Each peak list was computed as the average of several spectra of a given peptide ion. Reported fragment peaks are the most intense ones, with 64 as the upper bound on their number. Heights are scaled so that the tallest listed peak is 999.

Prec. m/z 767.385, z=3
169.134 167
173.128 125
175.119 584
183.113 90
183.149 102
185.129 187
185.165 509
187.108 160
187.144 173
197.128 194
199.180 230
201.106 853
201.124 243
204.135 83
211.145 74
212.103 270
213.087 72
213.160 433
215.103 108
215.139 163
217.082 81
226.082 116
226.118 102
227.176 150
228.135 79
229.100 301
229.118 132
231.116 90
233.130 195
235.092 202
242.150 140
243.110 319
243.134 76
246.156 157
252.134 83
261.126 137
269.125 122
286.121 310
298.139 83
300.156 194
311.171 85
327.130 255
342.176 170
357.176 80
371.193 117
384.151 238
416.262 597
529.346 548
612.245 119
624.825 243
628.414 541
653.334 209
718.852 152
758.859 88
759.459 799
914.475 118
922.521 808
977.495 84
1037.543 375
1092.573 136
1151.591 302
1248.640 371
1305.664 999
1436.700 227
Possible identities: {"VAPTPAK[Malonyl]PM[Oxidation]GPNDYMVIGLAR": 0.65, "VAPTPAK[Malonyl]P[Oxidation]MGPNDYMVIGLAR": 0.10, "VAP[Oxidation]TPAK[Malonyl]PMGPNDYMVIGLAR": 0.10, "VAPTP[Oxidation]AK[Malonyl]PMGPNDYMVIGLAR": 0.10}
These differ only in where the modification sits.
Peak labels (top candidate): 175.12 = y(1); 185.13 = internal LA; 185.17 = internal VI-CO; 212.10 = internal PN; 213.16 = internal VI; 231.12 = internal MV; 242.15 = internal GLA; 246.16 = y(2); 269.13 = internal GPN; 327.13 = internal PND; 384.15 = internal GPND; 416.26 = y(4); 529.35 = y(5); 624.83 = y(11)++; 628.41 = y(6); 653.33 = y(12)++; 759.46 = y(7); 922.52 = y(8); 1037.54 = y(9); 1151.59 = y(10); 1248.64 = y(11); 1305.66 = y(12)

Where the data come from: The sample analysed here came from Escherichia coli. Peptides were fragmented with HCD.